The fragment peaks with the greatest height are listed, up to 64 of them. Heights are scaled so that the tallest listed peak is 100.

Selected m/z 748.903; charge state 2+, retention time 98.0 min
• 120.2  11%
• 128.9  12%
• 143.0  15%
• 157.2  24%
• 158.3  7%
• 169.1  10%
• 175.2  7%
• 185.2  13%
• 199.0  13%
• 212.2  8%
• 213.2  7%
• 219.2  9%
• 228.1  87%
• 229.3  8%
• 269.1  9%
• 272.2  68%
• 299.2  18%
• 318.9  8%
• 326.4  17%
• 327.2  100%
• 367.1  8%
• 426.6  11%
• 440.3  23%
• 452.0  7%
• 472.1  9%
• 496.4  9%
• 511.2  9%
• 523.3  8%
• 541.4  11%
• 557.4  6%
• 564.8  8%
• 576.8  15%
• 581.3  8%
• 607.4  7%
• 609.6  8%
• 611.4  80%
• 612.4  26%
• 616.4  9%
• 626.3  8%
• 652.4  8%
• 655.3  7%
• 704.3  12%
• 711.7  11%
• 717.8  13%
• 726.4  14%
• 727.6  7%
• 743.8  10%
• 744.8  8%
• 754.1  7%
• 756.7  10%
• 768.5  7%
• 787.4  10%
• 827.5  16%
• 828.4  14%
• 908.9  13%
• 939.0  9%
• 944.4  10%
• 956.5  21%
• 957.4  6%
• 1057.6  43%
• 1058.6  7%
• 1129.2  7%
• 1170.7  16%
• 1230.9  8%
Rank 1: (+43.01)-IAVLTETDPIEPR
Reliability: fairly confident
Runners-up: none found
Modified residues: carbamylation on the N-terminus
Monoisotopic mass: 1495.7882 Da
Explained intensity: 58%
Precursor neutral mass: 1495.791 Da
Order not fixed by the main ion series: P9-E11
Annotation: {"327.2": "b3+", "228.1": "b2+", "611.4": "y5+", "272.2": "y2+", "1057.6": "y9+", "612.4": "y5+ isotope", "157.2": "b1+", "440.3": "b4+", "956.5": "y8+", "299.2": "a3+", "827.5": "y7+", "1170.7": "y10+", "726.4": "y6+", "541.4": "b5+", "523.3": "b5-H2O+", "652.4": "b6-H2O+", "1058.6": "y9+ isotope", "175.2": "y1+", "727.6": "y6+ isotope", "957.4": "y8+ isotope"}

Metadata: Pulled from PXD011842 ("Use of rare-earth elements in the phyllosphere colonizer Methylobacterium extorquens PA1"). The analysed material came from Methylorubrum extorquens PA1. Recorded for this sample: strain: PA1; material: bacterial cells. The digesting enzyme was trypsin. Spectra were recorded on Orbitrap Fusion using HCD fragmentation. Fragment tolerance: 0.5 m/z.